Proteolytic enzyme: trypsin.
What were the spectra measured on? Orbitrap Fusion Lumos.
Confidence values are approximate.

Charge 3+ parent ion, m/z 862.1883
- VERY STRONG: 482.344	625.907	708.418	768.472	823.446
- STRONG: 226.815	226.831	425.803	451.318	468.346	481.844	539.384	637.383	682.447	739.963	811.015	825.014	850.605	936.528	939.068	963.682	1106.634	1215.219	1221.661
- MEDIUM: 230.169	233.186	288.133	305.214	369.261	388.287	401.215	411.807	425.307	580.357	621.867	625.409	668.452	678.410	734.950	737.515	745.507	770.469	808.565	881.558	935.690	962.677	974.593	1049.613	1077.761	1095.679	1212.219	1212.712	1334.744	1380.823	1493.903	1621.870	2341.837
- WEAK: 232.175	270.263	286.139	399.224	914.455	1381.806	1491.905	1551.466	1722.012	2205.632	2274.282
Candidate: (+304.21)-K(+304.21)LLPW(+3.99)IDGLLDAGEK(+304.21) - strong
Modified residues: a TMTpro tag on the N-terminus, a TMTpro tag on K1, oxidation to kynurenine on W5 and a TMTpro tag on K15
Elemental formula: C101[13C]21H201N21[15N]6O32
Precursor error: -1.0 ppm
Bond coverage: 13 of 14
Observed mass: 2583.543 Da
Order not fixed by the main ion series: P4-W5
Explained peaks: 286.139 = internal-IDG; 288.133 = internal-PW(+3.99); 305.214 = intact tag; 369.261 = b1++; 399.224 = internal-IDGL; 401.215 = internal-LPW(+3.99); 425.803 = b2++; 451.318 = y1; 482.344 = b3++; 580.357 = y2; 625.907 = b5++; 637.383 = y3; 682.447 = b6++; 708.418 = y4; 737.515 = b1; 739.963 = b7++; 768.472 = b8++; 823.446 = y5; 825.014 = b9++; 850.605 = b2; 881.558 = b10++; 935.690 = a3; 936.528 = y6; 939.068 = b11++; 963.682 = b3; 974.593 = b12++; 1049.613 = y7; 1106.634 = y8; 1221.661 = y9; 1334.744 = y10; 1621.870 = y12